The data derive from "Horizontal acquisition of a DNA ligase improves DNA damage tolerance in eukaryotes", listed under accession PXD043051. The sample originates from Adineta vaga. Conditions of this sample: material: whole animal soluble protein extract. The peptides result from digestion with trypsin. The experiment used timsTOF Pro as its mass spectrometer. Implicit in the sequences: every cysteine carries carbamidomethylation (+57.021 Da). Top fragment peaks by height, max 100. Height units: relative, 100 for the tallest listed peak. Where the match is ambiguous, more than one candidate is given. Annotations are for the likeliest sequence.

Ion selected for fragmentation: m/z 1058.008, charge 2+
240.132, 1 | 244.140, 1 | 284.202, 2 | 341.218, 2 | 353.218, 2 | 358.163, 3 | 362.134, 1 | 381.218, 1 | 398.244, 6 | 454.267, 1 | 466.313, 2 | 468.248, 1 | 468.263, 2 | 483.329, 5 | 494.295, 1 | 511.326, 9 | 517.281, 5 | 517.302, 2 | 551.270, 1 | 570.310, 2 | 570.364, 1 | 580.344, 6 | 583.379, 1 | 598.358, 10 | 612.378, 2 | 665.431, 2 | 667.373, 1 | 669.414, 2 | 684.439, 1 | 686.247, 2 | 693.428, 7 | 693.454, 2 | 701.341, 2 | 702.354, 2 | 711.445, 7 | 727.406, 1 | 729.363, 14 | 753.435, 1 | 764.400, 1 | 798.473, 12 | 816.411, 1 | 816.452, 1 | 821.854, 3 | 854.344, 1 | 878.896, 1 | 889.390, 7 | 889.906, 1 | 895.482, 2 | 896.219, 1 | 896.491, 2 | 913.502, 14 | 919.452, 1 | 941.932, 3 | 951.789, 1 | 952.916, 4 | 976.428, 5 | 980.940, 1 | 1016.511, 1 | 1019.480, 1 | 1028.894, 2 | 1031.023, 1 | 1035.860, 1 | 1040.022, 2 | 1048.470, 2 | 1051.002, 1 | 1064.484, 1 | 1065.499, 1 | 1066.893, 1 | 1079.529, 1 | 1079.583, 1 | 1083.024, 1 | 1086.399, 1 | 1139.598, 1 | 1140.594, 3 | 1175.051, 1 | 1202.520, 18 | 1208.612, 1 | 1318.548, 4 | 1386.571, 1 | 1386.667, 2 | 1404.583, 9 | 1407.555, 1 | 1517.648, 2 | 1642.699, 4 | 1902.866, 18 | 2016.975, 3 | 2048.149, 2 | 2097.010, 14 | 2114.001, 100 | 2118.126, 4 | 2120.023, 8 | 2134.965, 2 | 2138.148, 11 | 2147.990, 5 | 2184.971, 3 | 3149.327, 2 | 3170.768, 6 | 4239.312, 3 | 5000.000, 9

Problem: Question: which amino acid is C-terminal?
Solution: Lysine (K).

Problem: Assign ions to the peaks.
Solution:
mz,ion
341.218,b3
381.218,b4-NH3
398.244,b4
483.329,a5
494.295,b5-NH3
511.326,b5
517.281,y5
570.364,a6
580.344,b6-H2O
598.358,b6
686.247,PESCPD internal
693.428,b7-H2O
711.445,b7
729.363,y7
798.473,b8
878.896,y17-H2O(2+)
889.390,y8
895.482,b9-H2O
896.491,b9-H2O+i
913.502,b9
976.428,y9
1139.598,b11
1202.520,y11
1208.612,b12-H2O
1386.571,y13-H2O
1386.667,b13
1404.583,y13
1902.866,y18

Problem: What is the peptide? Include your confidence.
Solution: VIQGLSLSDPESCPDPAAMK
Confidence: 99%